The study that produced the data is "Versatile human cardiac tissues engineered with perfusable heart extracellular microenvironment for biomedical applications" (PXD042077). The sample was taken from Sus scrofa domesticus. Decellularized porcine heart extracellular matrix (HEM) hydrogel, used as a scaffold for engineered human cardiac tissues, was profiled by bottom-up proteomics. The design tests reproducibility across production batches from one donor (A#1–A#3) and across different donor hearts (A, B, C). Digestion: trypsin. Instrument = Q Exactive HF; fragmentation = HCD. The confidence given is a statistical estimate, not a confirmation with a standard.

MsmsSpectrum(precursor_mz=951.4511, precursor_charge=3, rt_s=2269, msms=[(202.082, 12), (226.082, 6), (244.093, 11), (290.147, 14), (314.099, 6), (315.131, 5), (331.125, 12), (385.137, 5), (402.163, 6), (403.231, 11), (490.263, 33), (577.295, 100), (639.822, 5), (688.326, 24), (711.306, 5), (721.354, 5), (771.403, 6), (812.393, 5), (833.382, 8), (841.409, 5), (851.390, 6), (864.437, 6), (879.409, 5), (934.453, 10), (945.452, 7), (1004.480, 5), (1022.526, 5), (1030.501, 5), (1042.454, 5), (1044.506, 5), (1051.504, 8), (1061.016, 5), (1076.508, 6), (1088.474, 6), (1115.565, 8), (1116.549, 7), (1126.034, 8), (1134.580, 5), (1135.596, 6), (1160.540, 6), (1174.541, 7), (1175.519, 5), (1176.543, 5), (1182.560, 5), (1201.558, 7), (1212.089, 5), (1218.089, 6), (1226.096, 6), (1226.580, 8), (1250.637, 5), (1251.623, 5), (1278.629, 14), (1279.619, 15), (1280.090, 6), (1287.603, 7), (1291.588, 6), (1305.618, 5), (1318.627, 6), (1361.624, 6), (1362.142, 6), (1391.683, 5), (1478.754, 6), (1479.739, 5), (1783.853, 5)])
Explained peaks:
290.147  y(2) +DR
403.231  y(3) +I
490.263  y(4) +S
577.295  y(5) +S
688.326  y(6) +Q[-17.0265]
851.390  y(7) +Y
1051.504  y(9) +SL
833.382  y(7)-H2O
1226.580  b(11)-H2O
945.452  parent-H2O+++
315.131  NEA internal
331.125  SNE internal
402.163  SNEA internal
Leading candidate: KALDYVQDHSSGVSNEASLYQ[-17.0265]SSIDR (uncertain, 40%)
Measured neutral mass: 2851.331 Da